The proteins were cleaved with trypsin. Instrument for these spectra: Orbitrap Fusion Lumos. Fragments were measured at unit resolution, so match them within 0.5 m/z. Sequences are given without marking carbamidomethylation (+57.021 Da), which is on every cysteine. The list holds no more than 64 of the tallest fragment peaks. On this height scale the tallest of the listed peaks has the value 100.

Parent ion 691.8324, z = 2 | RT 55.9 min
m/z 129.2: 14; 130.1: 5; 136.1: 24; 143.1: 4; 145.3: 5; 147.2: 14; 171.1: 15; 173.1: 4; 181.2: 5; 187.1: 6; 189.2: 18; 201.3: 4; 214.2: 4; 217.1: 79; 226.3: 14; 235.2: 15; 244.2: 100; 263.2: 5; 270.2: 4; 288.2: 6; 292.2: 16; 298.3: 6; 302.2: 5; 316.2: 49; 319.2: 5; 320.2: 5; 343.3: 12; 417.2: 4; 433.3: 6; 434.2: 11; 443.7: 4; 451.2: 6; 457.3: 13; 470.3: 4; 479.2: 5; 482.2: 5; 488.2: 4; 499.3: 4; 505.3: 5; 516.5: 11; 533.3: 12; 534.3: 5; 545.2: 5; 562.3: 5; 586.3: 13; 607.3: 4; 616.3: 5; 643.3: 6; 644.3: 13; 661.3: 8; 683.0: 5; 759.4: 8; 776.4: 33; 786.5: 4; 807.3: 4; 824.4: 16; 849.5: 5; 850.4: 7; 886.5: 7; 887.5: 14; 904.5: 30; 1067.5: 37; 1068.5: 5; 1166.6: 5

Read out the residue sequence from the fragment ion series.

The precursor at m/z 691.8324, charge 2+, has a neutral mass of 1381.650 Da.

Here is the y series, read from the C-terminus and starting from water plus a proton (19.018):
y1 147.2: +128.2 = K/Q
y2 244.2: +97.0 = P
y3 343.3: +99.1 = V
y4 457.3: +114.0 = N
y5 586.3: +129.0 = E
y ion 776.4: +190.1 = an open gap
y ion 904.5: +128.1 = K/Q
y ion 1067.5: +163.0 = Y
y ion 1166.6: +99.1 = V
Remaining mass between the last y ion and MH+: 216.1 = a mass that would fit D + T, or E + S

Reading the b ions from the N-terminus, with a proton (1.007) as the start:
b2 217.1: +216.1 = a mass that would fit D + T, or E + S
b3 316.2: +99.1 = V
b4 479.2: +163.0 = Y
b5 607.3: +128.1 = K/Q

These singly charged ions give only part of the sequence: [gap 216.1]VY(K/Q)[gap 190.1]ENVP(K/Q).

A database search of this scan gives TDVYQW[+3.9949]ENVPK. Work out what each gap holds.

TD accounts for the 216.1 gap (calc. 216.075).
W[+3.9949] accounts for the 190.1 gap (calc. 190.074).
The whole peptide comes to 1381.651 Da, against 1381.650 measured.

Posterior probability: 90%
Ion assignments:
m/z 147.2: y_1
m/z 244.2: y_2
m/z 343.3: y_3
m/z 457.3: y_4
m/z 586.3: y_5
m/z 776.4: y_6
m/z 904.5: y_7
m/z 1067.5: y_8
m/z 1166.6: y_9
m/z 217.1: b_2
m/z 316.2: b_3
m/z 479.2: b_4
m/z 607.3: b_5
m/z 129.2: y_1-H2O
m/z 226.3: y_2-H2O
m/z 759.4: y_6-NH3
m/z 886.5: y_7-H2O
m/z 887.5: y_7-NH3
m/z 298.3: b_3-H2O
m/z 189.2: a_2
m/z 288.2: a_3
m/z 451.2: a_4
m/z 683.0: parent-H2O^2
m/z 136.1: Imm-Y
m/z 1068.5: y_8 isotope